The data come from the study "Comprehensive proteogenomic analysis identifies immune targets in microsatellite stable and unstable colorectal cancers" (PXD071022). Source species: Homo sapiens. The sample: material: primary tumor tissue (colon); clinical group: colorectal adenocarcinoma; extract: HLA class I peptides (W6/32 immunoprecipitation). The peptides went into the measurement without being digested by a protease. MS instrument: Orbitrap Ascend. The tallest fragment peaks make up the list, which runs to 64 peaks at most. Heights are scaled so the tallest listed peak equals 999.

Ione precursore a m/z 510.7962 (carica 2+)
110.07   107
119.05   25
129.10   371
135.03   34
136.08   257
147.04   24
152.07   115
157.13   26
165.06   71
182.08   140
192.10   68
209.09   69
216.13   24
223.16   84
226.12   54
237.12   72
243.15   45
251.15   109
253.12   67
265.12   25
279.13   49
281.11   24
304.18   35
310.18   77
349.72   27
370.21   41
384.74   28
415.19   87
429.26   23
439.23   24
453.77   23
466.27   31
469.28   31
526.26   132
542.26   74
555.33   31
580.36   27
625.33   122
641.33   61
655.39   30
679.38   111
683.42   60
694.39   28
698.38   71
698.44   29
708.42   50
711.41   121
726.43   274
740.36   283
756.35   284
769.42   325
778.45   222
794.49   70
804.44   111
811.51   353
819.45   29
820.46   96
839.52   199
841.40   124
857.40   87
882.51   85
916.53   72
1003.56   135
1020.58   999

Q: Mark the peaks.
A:
m/z 182.08: y1
m/z 310.18: y2
m/z 466.27: y4
m/z 679.38: y6
m/z 778.45: y7
m/z 453.77: y8 2+
m/z 243.15: b2
m/z 555.33: b5
m/z 711.41: b7
m/z 839.52: b8
m/z 226.12: b2-NH3
m/z 439.23: b4-NH3
m/z 694.39: b7-NH3
m/z 683.42: a7
m/z 811.51: a8
m/z 1020.58: parent
m/z 136.08: imm(Y)

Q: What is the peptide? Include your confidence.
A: NKVNVGVKY, probability 99%

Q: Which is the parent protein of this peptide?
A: Calponin-1 (CNN1, P51911), residues 136 to 144.